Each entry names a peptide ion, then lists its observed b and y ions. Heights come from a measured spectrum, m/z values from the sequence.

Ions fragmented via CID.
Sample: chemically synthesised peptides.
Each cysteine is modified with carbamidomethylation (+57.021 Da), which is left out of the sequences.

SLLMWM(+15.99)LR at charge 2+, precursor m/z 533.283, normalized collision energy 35
175.119(30) (y1);201.123(260) (b2);288.203(100) (y2);314.207(460) (b3);
376.683(20) (y5 2+);433.225(1000) (y6 2+);435.238(210) (y3);445.248(300) (b4);
489.767(20) (y7 2+);621.318(880) (y4);631.327(80) (b5);752.358(800) (y5);
778.363(80) (b6);865.442(680) (y6);891.447(80) (b7)

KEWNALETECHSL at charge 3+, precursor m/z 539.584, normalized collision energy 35
219.134(62) (y2);258.145(21) (b2);279.637(21) (b4 2+);315.156(188) (b5 2+);
323.137(42) (y5 2+);356.193(62) (y3);371.698(438) (b6 2+);373.661(417) (y6 2+);
436.219(479) (b7 2+);438.182(229) (y7 2+);444.224(42) (b3);486.743(312) (b8 2+);
494.724(125) (y8 2+);516.224(750) (y4);530.242(229) (y9 2+);551.264(417) (b9 2+);
558.267(104) (b4);629.304(1000) (b5);631.280(125) (b10 2+);645.266(292) (y5);
699.809(125) (b11 2+);742.388(417) (b6);743.325(396) (b12 2+);744.825(188) (y12 2+);
746.314(583) (y6);871.431(250) (b7);875.356(500) (y7);972.479(42) (b8);
988.440(21) (y8)

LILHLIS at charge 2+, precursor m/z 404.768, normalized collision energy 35
219.134(30) (y2);227.175(288) (b2);332.218(15) (y3);340.259(15) (b3);
352.247(803) (b6 2+);469.277(30) (y4);477.318(91) (b4);582.361(727) (y5);
590.402(197) (b5);695.445(30) (y6);703.487(1000) (b6)

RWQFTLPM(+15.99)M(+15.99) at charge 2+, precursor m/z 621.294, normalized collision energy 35
313.089(40) (y2);343.188(20) (b2);410.141(1000) (y3);465.253(30) (b7 2+);
471.246(30) (b3);523.225(130) (y4);538.771(50) (b8 2+);719.362(80) (b5);
771.342(10) (y6);832.446(710) (b6);929.499(30) (b7);1076.535(60) (b8)

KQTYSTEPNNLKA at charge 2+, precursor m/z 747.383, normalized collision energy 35
218.150(30) (y2);257.161(30) (b2);331.234(50) (y3);358.208(60) (b3);
393.211(30) (y7 2+);445.277(50) (y4);468.227(20) (b8 2+);487.251(20) (y9 2+);
521.272(120) (b4);525.249(20) (b9 2+);559.320(40) (y5);568.783(70) (y10 2+);
582.270(160) (b10 2+);608.304(80) (b5);638.812(440) (b11 2+);656.373(1000) (y6);
683.336(300) (y12 2+);702.859(70) (b12 2+);709.352(100) (b6);785.415(200) (y7);
838.394(870) (b7);886.463(180) (y8);935.447(20) (b8);973.495(340) (y9);
1049.490(100) (b9);1136.558(270) (y10);1163.533(170) (b10);1237.606(600) (y11);
1276.617(700) (b11);1365.664(240) (y12)

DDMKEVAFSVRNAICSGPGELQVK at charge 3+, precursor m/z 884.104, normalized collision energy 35
362.102(20) (b3);374.240(10) (y3);385.724(10) (y7 2+);487.324(70) (y4);
490.197(30) (b4);537.766(20) (y10 2+);561.760(10) (b10 2+);594.308(20) (y11 2+);
616.366(10) (y5);619.239(100) (b5);639.811(10) (b11 2+);673.388(60) (y6);
696.832(20) (b12 2+);718.308(110) (b6);732.351(70) (b13 2+);764.899(130) (y14 2+);
770.441(170) (y7);788.893(90) (b14 2+);789.345(140) (b7);814.433(100) (y15 2+);
827.462(140) (y8);857.949(300) (y16 2+);868.908(50) (b15 2+);912.424(50) (b16 2+);
914.494(120) (y9);931.483(470) (y17 2+);936.413(50) (b8);940.935(130) (b17 2+);
967.002(820) (y18 2+);1016.536(810) (y19 2+);1017.972(300) (b19 2+);1023.445(30) (b9);
1074.525(250) (y10);1081.057(1000) (y20 2+);1082.494(470) (b20 2+);1122.514(20) (b10);
1139.036(40) (b21 2+);1145.105(160) (y21 2+);1187.609(60) (y11);1203.065(40) (b22 2+);
1210.625(30) (y22 2+);1252.599(70) (b23 2+);1258.646(20) (y12);1372.689(20) (y13);
1576.779(20) (b14)

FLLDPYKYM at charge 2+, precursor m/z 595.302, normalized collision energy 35
261.160(235) (b2);313.122(132) (y2);351.170(29) (y5 2+);374.244(74) (b3);
441.217(44) (y3);465.225(44) (y7 2+);489.271(221) (b4);520.776(118) (b8 2+);
521.768(235) (y8 2+);586.324(1000) (b5);701.333(294) (y5);749.387(29) (b6);
816.360(191) (y6);877.482(162) (b7);929.444(221) (y7);1040.545(177) (b8);
1042.528(29) (y8)

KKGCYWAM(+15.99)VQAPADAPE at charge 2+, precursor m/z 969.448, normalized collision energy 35
316.150(40) (y3);599.267(230) (y6);634.799(10) (b10 2+);637.313(30) (b5);
670.304(160) (y7);718.844(20) (b12 2+);754.363(70) (b13 2+);798.363(40) (y8);
811.876(620) (b14 2+);823.392(90) (b6);847.395(1000) (b15 2+);894.429(90) (b7);
895.921(130) (b16 2+);897.431(30) (y9);905.400(30) (y16 2+);1041.464(60) (b8);
1044.467(20) (y10);1115.504(20) (y11);1140.533(120) (b9);1268.591(170) (b10);
1301.583(20) (y12);1339.629(420) (b11);1507.719(20) (b13);1622.745(110) (b14);
1681.698(20) (y15);1693.782(130) (b15)

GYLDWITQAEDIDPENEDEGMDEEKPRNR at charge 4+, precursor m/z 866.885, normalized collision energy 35
289.162(10) (y2);334.176(30) (b3);335.709(20) (y5 2+);449.203(30) (b4);
454.214(10) (y11 3+);464.752(50) (y7 2+);492.556(20) (y12 3+);522.265(40) (y8 2+);
542.316(10) (y4);573.585(20) (y14 3+);587.785(30) (y9 2+);616.296(50) (y10 2+);
635.282(120) (b5);648.950(640) (y16 3+);670.411(10) (y5);680.817(60) (y11 2+);
687.292(150) (y17 3+);724.987(40) (y18 3+);738.331(90) (y12 2+);748.366(250) (b6);
763.329(120) (y19 3+);799.453(40) (y6);802.852(70) (y13 2+);806.343(200) (y20 3+);
830.022(530) (y21 3+);849.414(360) (b7);859.874(20) (y14 2+);872.709(10) (y22 3+);
906.391(840) (y23 3+);924.395(50) (y15 2+);928.496(40) (y7);944.086(450) (y24 3+);
972.921(1000) (y16 2+);977.473(120) (b8);1006.112(420) (y25 3+);1030.435(410) (y17 2+);
1043.523(30) (y8);1044.455(760) (y26 3+);1048.510(90) (b9);1059.459(60) (b27 3+);
1082.149(360) (y27 3+);1086.977(60) (y18 2+);1097.474(40) (b28 3+);1136.504(20) (y28 3+);
1144.490(100) (y19 2+);1174.563(20) (y9);1177.552(70) (b10);1209.011(50) (y20 2+);
1231.585(20) (y10);1244.530(70) (y21 2+);1292.579(100) (b11);1359.083(20) (y23 2+);
1360.627(20) (y11);1405.663(30) (b12);1520.690(50) (b13)

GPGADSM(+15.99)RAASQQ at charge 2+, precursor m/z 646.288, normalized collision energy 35
275.135(63) (y2);283.140(95) (b4);362.167(302) (y3);398.167(317) (b5);
430.190(48) (b9 2+);433.204(95) (y4);465.709(48) (b10 2+);485.199(48) (b6);
504.241(79) (y5);540.741(48) (y10 2+);569.251(63) (y11 2+);573.254(730) (b12 2+);
632.234(79) (b7);660.342(48) (y6);788.336(63) (b8);807.378(95) (y7);
859.373(206) (b9);894.410(540) (y8);930.410(1000) (b10);1009.437(349) (y9);
1017.442(302) (b11);1080.474(32) (y10);1137.495(95) (y11);1145.500(302) (b12)

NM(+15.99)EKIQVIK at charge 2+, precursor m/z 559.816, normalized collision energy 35
260.197(353) (y2);262.086(235) (b2);300.708(59) (y5 2+);359.265(294) (y3);
391.128(177) (b3);429.276(177) (y7 2+);430.221(294) (b7 2+);487.324(471) (y4);
502.794(765) (y8 2+);519.223(1000) (b4);600.408(647) (y5);632.307(177) (b5);
728.503(529) (y6);760.366(177) (b6);857.545(824) (y7);859.434(588) (b7);
972.518(588) (b8)

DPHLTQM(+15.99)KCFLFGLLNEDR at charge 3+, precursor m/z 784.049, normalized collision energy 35
290.146(77) (y2);533.231(385) (y4);564.278(77) (b5);637.786(154) (b10 2+);
646.315(462) (y5);692.336(385) (b6);694.328(1000) (b11 2+);756.387(308) (y12 2+);
759.400(462) (y6);767.863(615) (b12 2+);796.373(154) (b13 2+);816.421(923) (y7);
839.372(154) (b7);852.915(385) (b14 2+);893.934(77) (y14 2+);909.458(231) (b15 2+);
944.458(385) (y15 2+);963.489(846) (y8);966.479(77) (b16 2+);1001.000(385) (y16 2+);
1031.000(231) (b17 2+);1076.573(154) (y9);1088.514(154) (b18 2+)

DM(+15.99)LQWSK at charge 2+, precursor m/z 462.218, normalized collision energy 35
147.113(40) (y1);234.145(190) (y2);263.070(450) (b2);376.154(220) (b3);
404.705(90) (y6 2+);420.224(440) (y3);504.212(170) (b4);548.283(410) (y4);
661.367(1000) (y5);690.292(150) (b5);777.324(90) (b6)

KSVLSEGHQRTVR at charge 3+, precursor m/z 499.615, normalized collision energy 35
175.119(20) (y1);216.134(10) (b2);398.730(10) (y6 2+);427.241(260) (y7 2+);
428.287(50) (b4);483.754(30) (b9 2+);491.762(20) (y8 2+);535.279(150) (y9 2+);
591.821(270) (y10 2+);641.355(350) (y11 2+);644.361(30) (b6);661.862(40) (b12 2+);
684.871(1000) (y12 2+)